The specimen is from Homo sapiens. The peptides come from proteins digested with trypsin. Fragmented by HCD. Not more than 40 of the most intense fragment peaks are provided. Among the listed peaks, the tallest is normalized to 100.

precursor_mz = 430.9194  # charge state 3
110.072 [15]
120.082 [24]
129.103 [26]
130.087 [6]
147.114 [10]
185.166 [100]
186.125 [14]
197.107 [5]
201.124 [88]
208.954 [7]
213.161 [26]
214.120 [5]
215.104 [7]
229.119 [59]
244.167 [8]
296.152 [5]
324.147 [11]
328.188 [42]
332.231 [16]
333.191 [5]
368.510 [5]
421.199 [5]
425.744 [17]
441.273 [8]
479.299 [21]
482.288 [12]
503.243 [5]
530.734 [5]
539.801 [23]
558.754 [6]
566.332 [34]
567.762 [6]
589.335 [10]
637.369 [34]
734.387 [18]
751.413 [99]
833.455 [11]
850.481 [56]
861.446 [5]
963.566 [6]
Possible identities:
1. LVDLVNASFGKK (very high)
Mods: none
Elemental formula: C59H99N15O17
Mass error: +1.6 ppm
From protein: N-acetylglutamate synthase, mitochondrial (NAGS, Q8N159)
Location: 391-402
Residues whose order the peaks leave open: G10-K11
Fragment assignments: 120.082 is F immonium; 129.103 is y1-H2O; 130.087 is y1-NH3; 147.114 is y1; 185.166 is a2; 186.125 is int. GK; 201.124 is int. DL-CO; 213.161 is b2; 214.120 is int. VN; 215.104 is int. VD; 229.119 is int. DL; 328.188 is b3; 332.231 is y3; 333.191 is int. FGK; 425.744 is y8^2+; 441.273 is b4; 479.299 is y4; 482.288 is y9^2+; 539.801 is y10^2+; 566.332 is y5; 589.335 is y11^2+; 637.369 is y6; 734.387 is y7-NH3; 751.413 is y7; 833.455 is y8-NH3; 850.481 is y8; 963.566 is y9